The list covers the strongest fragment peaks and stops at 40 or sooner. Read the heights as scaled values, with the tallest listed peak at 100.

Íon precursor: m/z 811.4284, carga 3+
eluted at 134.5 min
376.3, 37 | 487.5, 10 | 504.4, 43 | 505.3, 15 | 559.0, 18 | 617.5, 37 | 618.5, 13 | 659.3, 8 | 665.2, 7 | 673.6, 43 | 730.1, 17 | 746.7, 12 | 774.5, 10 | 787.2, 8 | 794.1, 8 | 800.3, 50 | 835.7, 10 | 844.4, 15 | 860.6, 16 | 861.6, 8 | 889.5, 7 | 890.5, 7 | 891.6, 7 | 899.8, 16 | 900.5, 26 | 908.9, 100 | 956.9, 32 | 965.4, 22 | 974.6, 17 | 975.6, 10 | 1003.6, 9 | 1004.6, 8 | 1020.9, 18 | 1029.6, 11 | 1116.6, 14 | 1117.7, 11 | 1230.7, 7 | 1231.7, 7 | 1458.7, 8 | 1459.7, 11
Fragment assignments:
mz,ion
376.3,y1
504.4,y2
617.5,y3
746.7,y4
860.6,y5
974.6,y6
659.3,y9++
774.5,b5
889.5,b6
1003.6,b7
1116.6,b8
559.0,b8++
1230.7,b9
673.6,b10++
1458.7,b11
730.1,b11++
787.2,b12++
908.9,b14++
965.4,b15++
505.3,y2 13C
618.5,y3 13C
861.6,y5 13C
975.6,y6 13C
1004.6,b7 13C
1117.7,b8 13C
1231.7,b9 13C
Proposed peptide: [TMT6plex]-ENSLTDNLNDLNNELQK[TMT6plex]
Posterior probability: 0.99
Next best: none
Mass error: +1.5 ppm
Share of listed intensity explained: 69%
Bond coverage: 12 of 16
Protein match: Centrosomal protein of 290 kDa (CEP290, O15078)
Residues: 1812-1828
Precursor neutral mass: 2431.263 Da
Residues the ladder does not order: E1-T5

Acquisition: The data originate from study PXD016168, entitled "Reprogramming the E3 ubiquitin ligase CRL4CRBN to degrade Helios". This sample is of Homo sapiens origin. The study develops small-molecule molecular glues that reprogram the CRL4-CRBN E3 ligase to degrade the Treg transcription factor Helios. Global proteomics in Jurkat cells treated with DMSO (triplicate) or 1 µM of compound ALV1 or ALV2 for 4 hours assesses degradation selectivity, with all conditions multiplexed in one TMT 11-plex pool analysed as 24 fractions. Sample details: run type: fraction series; strain: Jurkat; material: cells; health: T-cell acute lymphoblastic leukemia cell line; time: 4 hours; tmt channels: vehicle (DMSO) x3, ALV1 1 µM, ALV2 1 µM; fraction: 15. Digestion enzyme: trypsin. Precursors were fragmented using CID; instrument: Orbitrap Fusion Lumos. MS2 resolution: low (0.5 m/z tolerance).